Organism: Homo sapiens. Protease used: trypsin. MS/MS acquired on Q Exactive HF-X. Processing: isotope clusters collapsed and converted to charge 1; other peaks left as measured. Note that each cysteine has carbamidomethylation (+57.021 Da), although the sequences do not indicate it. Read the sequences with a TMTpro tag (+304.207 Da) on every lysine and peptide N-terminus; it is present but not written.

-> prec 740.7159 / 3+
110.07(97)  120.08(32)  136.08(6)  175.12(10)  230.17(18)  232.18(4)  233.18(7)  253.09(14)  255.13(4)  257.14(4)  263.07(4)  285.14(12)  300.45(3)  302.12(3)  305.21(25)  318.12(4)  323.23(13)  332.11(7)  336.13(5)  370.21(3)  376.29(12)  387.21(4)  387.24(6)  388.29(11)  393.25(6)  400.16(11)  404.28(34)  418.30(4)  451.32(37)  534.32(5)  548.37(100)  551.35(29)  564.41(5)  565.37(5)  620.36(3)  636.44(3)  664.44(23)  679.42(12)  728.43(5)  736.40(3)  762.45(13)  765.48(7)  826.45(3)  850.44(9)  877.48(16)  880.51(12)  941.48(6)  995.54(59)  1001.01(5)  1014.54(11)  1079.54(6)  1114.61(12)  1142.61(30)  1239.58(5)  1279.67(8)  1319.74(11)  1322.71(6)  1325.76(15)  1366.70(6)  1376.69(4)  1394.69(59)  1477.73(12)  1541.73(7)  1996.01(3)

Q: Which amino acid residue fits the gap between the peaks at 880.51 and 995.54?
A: Gap of 115.03 observed, consistent with residue mass 115.03 for aspartate (D).

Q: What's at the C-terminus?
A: K, that is, lysine.

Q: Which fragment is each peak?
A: [(451.32, "y1"), (548.37, "y2"), (679.42, "y3"), (826.45, "y4"), (941.48, "y5"), (404.28, "b1"), (551.35, "b2"), (664.44, "b3"), (765.48, "b4"), (880.51, "b5"), (995.54, "b6"), (1142.61, "b7"), (1279.67, "b8"), (1394.69, "b9"), (1541.73, "b10"), (762.45, "y4-CH4SO"), (877.48, "y5-CH4SO"), (1014.54, "y6-CH4SO"), (1376.69, "b9-H2O"), (1477.73, "b10-CH4SO"), (376.29, "a1"), (636.44, "a3"), (1114.61, "a7"), (1366.70, "a9"), (253.09, "int(HD)"), (257.14, "int(FH-CO)"), (263.07, "int(DM[Oxidation])"), (285.14, "int(FH)"), (332.11, "int(TDD)"), (400.16, "int(DFH)"), (110.07, "immonium H"), (120.08, "immonium F"), (305.21, "cleaved tag")]

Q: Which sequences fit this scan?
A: VFITDDFHDM[Oxidation]MPK (99%)

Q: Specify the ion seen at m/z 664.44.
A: You are looking at b3 at m/z 664.44, which corresponds to the first 3 residues (VFI), charge 1+.

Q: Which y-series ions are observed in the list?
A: y1, y2, y3, y4 and y5.

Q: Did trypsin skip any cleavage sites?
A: No, none.